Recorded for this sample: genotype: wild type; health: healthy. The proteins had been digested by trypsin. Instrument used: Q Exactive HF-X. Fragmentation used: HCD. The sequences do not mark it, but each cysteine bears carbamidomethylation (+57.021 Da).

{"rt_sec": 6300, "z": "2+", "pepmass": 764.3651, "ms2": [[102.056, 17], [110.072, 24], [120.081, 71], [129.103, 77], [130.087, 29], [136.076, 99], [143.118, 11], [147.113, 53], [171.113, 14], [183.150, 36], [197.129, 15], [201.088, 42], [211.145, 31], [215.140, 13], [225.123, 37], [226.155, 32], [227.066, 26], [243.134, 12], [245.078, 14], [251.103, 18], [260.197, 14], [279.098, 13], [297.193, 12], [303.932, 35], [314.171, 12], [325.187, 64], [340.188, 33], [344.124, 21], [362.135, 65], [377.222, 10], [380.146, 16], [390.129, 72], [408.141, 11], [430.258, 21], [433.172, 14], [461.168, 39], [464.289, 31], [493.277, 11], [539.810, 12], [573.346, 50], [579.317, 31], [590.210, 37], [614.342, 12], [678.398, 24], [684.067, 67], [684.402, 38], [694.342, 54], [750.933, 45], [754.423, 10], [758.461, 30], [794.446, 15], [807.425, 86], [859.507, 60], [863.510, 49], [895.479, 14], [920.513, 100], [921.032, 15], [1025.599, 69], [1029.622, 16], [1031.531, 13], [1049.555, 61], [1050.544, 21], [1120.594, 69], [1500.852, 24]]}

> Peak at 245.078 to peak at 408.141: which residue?
Taking the difference yields 163.063, in agreement with tyrosine (Y), residue mass 163.063.

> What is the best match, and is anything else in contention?
EN[Deamidated]YAELLDDGFLK (confidence 0.98)

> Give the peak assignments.
a1 at 102.056 | imm(F) at 120.081 | y1-H2O at 129.103 | y1-NH3 at 130.087 | imm(Y) at 136.076 | y1 at 147.113 | AE internal at 201.088 | EL-CO internal at 215.140 | EL-H2O internal at 225.123 | b2-H2O at 227.066 | EL internal at 243.134 | b2 at 245.078 | N[Deamidated]Y-CO internal at 251.103 | y2 at 260.197 | N[Deamidated]Y internal at 279.098 | AEL internal at 314.171 | a3 at 380.146 | b3-H2O at 390.129 | b3 at 408.141 | b4-H2O at 461.168 | y4 at 464.289 | y5 at 579.317 | b5-H2O at 590.210 | y6 at 694.342 | y7 at 807.425 | y8 at 920.513 | y9 at 1049.555 | y10 at 1120.594

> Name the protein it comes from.
Collagen alpha-1(VI) chain (Col6a1, Q04857), residues 788 to 800.

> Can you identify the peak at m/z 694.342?
You are looking at y6 at m/z 694.342, which corresponds to the last 6 residues (DDGFLK), charge 1+.